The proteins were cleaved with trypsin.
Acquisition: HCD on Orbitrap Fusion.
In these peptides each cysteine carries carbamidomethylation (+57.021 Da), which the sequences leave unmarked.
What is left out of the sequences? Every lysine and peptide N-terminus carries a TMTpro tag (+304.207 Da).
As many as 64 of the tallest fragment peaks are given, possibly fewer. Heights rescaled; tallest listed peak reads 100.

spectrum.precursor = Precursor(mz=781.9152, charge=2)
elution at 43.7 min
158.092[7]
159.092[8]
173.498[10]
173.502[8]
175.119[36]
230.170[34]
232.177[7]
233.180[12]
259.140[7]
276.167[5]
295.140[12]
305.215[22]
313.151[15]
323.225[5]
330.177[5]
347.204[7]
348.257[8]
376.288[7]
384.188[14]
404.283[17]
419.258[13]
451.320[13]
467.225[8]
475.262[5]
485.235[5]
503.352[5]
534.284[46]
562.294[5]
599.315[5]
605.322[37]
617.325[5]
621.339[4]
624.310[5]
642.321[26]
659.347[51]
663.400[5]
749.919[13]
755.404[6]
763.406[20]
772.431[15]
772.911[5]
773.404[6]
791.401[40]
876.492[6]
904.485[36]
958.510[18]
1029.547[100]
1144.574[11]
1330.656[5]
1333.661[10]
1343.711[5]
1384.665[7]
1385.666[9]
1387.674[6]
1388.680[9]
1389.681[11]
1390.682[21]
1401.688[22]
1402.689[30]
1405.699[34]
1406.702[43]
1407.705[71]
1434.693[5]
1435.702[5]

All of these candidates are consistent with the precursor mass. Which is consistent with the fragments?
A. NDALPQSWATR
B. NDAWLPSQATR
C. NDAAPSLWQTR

Candidate B: NDAWLPSQATR. Counting the matched b and y ions gives 9 for A, 16 for B and 9 for C.

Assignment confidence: 99%
Fragment annotation: 175.119 = y1 | 276.167 = y2 | 347.204 = y3 | 475.262 = y4 | 562.294 = y5 | 659.347 = y6 | 330.177 = y6(2+) | 772.431 = y7 | 958.510 = y8 | 1029.547 = y9 | 1144.574 = y10 | 419.258 = b1 | 534.284 = b2 | 605.322 = b3 | 791.401 = b4 | 904.485 = b5 | 158.092 = y1-NH3 | 259.140 = y2-NH3 | 642.321 = y6-NH3 | 755.404 = y7-NH3 | 763.406 = a4 | 876.492 = a5 | 772.911 = precursor-H2O(2+) | 773.404 = precursor-NH3(2+) | 295.140 = internal PSQ-H2O | 313.151 = internal PSQ | 384.188 = internal PSQA | 485.235 = internal PSQAT | 159.092 = Imm-W | 305.215 = cleaved tag